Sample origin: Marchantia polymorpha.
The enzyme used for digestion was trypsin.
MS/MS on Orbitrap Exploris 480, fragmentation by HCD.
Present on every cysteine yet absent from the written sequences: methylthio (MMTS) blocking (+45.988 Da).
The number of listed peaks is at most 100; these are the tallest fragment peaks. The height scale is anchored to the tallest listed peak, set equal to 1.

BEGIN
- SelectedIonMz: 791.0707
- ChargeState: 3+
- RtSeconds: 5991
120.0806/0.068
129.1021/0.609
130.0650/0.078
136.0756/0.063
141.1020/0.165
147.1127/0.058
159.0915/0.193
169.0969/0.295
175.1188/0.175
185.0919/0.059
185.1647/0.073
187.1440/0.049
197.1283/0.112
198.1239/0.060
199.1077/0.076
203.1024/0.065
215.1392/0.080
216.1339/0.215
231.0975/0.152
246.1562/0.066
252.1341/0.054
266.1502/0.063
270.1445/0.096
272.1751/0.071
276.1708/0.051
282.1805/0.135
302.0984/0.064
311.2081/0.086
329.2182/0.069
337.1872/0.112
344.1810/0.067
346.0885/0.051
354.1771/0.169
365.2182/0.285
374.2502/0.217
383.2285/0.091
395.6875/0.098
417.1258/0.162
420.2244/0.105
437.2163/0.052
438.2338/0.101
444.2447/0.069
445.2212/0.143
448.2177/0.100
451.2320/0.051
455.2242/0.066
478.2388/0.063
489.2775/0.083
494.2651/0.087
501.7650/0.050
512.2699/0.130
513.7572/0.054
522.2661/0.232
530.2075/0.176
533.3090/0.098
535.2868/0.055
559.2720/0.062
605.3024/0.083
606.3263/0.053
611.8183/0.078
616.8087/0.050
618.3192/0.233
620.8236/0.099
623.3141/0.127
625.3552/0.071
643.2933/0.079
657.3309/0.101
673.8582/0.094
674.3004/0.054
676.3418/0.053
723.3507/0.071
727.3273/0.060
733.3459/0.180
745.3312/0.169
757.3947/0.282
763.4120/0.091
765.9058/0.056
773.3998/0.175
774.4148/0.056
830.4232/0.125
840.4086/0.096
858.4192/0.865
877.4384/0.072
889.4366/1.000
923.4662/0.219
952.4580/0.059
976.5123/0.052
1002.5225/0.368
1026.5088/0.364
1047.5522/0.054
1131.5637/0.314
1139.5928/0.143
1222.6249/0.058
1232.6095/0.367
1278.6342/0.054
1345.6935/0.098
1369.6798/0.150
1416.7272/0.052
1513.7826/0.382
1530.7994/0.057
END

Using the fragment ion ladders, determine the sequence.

From precursor m/z 791.0707 and charge 3+, the neutral mass comes to 2370.190 Da.

We read the y series from the C-terminus, starting from water plus a proton (19.018):
y1 175.1188: +156.1010 = R
y2 246.1562: +71.0374 = A
y3 374.2502: +128.0940 = K
y4 489.2775: +115.0273 = D
y5 618.3192: +129.0417 = E
y6 733.3459: +115.0267 = D
y(n) 889.4366: +156.0907 = a gap (could be R, or G + V, in either order)
y(n) 1002.5225: +113.0859 = L/I
y(n) 1131.5637: +129.0412 = E
y(n) 1232.6095: +101.0458 = T
y(n) 1345.6935: +113.0840 = L/I
y(n) 1416.7272: +71.0337 = A
y(n) 1513.7826: +97.0554 = P
Delta (MH+ - last y): 857.41 = an unread stretch

Starting from a proton (1.007), the b series reads from the N-terminus:
b2 216.1339: +215.1266 = a gap (could be K + S, in either order)
b3 329.2182: +113.0843 = L/I
b4 444.2447: +115.0265 = D
b5 559.2720: +115.0273 = D
b6 674.3004: +115.0284 = D
b7 745.3312: +71.0308 = A
b8 858.4192: +113.0880 = L/I
b10 1026.5088: +168.0896 = a gap (could be A + P, in either order)
b11 1139.5928: +113.0840 = L/I
b13 1369.6798: +230.0870 = a gap (could be E + T, in either order)

Putting the steps together: (215.1266 Da)LDDDALPALTEL(156.0907 Da)DEDKAR. This is not a full sequence. Any L could be I.

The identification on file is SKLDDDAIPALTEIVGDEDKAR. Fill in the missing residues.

SK weighs 215.127, for the gap of 215.1266.
VG weighs 156.090, for the gap of 156.0907.
Peptide mass: 2370.191 Da (calculated).

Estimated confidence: 99%
Peak annotations: PA-CO internal 141.1020, PA internal 169.0969, y1+ 175.1188, LT-CO internal 187.1440, LT-H2O internal 197.1283, b2-H2O+ 198.1239, b2-NH3+ 199.1077, TE-CO internal 203.1024, LT internal 215.1392, b2+ 216.1339, TE internal 231.0975, y2+ 246.1562, AIP internal 282.1805, DDA internal 302.0984, b3-H2O+ 311.2081, b3+ 329.2182, LTE internal 344.1810, DDD internal 346.0885, y3+ 374.2502, PALT internal 383.2285, y7++ 395.6875, DDDA internal 417.1258, b4+ 444.2447, y8++ 445.2212, b9++ 478.2388, y4+ 489.2775, y9++ 501.7650, PALTE internal 512.2699, b10++ 513.7572, b5+ 559.2720, b12-H2O++ 611.8183, y11++ 616.8087, y5+ 618.3192, b12++ 620.8236, PALTEI internal 625.3552, b6+ 674.3004, b13-H2O++ 676.3418, b7-H2O+ 727.3273, y6+ 733.3459, b7+ 745.3312, y14++ 757.3947, a8+ 830.4232, b8-H2O+ 840.4086, b8+ 858.4192, b17++ 877.4384, y8+ 889.4366, y9+ 1002.5225, b10+ 1026.5088, y10+ 1131.5637, b11+ 1139.5928, b12-H2O+ 1222.6249, y11+ 1232.6095, y12+ 1345.6935, b13+ 1369.6798, y13+ 1416.7272, y14+ 1513.7826